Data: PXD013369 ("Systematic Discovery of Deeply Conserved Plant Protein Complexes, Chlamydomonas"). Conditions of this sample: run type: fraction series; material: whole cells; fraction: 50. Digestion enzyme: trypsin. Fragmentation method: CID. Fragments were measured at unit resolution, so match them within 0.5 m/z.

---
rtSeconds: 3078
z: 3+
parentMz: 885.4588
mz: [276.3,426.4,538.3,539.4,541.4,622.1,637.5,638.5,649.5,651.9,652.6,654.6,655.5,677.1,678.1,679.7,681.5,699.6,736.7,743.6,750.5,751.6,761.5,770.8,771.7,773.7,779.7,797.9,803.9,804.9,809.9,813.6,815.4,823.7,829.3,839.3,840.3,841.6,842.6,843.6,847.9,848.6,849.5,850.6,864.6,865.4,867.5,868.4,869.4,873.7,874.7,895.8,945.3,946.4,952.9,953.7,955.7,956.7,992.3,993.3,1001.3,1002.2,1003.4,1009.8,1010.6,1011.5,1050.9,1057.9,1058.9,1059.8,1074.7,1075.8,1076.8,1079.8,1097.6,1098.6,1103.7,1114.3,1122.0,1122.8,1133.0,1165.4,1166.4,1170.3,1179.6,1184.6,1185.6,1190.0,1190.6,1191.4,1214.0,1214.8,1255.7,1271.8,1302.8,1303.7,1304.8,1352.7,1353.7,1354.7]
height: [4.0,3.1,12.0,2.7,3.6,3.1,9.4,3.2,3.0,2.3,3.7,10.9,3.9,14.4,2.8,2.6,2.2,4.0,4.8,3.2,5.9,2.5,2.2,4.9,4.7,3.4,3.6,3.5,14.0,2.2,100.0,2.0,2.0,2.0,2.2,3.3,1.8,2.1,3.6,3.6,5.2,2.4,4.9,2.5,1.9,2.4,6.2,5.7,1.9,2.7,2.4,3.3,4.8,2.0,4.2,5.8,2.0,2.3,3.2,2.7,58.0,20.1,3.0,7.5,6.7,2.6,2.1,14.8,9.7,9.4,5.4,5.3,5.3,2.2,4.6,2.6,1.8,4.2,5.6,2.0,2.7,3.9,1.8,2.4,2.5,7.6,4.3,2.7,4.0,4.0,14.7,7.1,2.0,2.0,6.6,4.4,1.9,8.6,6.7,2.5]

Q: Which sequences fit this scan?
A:
1) IDPSQIPRPVAQPASSEMLVFDTR: almost certain, 99%

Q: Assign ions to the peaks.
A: 276.3: y2; 538.3: y4; 539.4: y4 isotope; 541.4: b5; 637.5: y5; 638.5: y5 isotope; 651.9: b12++; 654.6: b6; 655.5: b6 isotope; 677.1: y12++; 750.5: y6; 803.9: y22-NH3+++ or y22-H2O+++; 1001.3: y18++; 1010.6: y8; 1011.5: y8 isotope; 1057.9: y19++; 1097.6: y9; 1098.6: y9 isotope; 1103.7: b10; 1184.6: y10; 1185.6: y10 isotope; 1214.0: y22++; 1255.7: y11; 1302.8: b12; 1303.7: b12 isotope; 1352.7: y12; 1353.7: y12 isotope